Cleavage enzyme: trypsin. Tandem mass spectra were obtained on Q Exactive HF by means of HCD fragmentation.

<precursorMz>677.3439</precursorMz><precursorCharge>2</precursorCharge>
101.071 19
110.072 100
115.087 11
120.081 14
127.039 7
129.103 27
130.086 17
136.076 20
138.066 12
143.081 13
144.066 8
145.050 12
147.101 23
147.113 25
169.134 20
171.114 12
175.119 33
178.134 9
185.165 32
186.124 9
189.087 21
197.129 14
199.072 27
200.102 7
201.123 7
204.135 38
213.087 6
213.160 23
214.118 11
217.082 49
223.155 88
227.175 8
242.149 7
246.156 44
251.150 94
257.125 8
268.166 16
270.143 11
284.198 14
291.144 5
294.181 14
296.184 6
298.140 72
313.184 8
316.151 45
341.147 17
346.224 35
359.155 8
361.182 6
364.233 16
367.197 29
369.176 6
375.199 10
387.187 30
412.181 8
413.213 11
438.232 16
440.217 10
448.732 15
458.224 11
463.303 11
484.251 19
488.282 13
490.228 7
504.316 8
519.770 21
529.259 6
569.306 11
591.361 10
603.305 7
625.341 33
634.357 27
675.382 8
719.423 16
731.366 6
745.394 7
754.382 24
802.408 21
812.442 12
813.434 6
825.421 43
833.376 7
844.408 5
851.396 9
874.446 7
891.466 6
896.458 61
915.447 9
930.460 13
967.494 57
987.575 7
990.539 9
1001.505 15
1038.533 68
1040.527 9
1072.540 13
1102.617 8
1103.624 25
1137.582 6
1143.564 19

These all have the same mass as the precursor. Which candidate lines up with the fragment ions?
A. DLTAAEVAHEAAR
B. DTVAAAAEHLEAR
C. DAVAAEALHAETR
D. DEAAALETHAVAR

Answer: B
Counting the matched b and y ions gives 2 for A, 20 for B, 1 for C and 2 for D.

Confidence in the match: firm, 99%
Marked peaks:
110.072  Imm-H
115.087  int. AA-CO
143.081  int. AA
171.114  int. VA
175.119  y1
189.087  a2
199.072  b2-H2O
201.123  int. TV
214.118  int. AAA
217.082  b2
242.149  int. VAA
246.156  y2
298.140  b3-H2O
316.151  b3
369.176  b4-H2O
375.199  y3
387.187  b4
413.213  y7^2
440.217  b5-H2O
448.732  y8^2
458.224  b5
484.251  y9^2
488.282  y4
519.770  y10^2
529.259  b6
569.306  y11^2
625.341  y5
754.382  y6
825.421  y7
896.458  y8
967.494  y9
1038.533  y10
Looks chimeric with: HLLVQQPVAYGK, charge 2, m/z 676.89; its peaks: y1 147.113, y2 204.135, b2 251.150, b3 364.233, y3 367.197, y4 438.232, b4 463.303, b5 591.361, y6 634.357, b6 719.423, y10 1102.617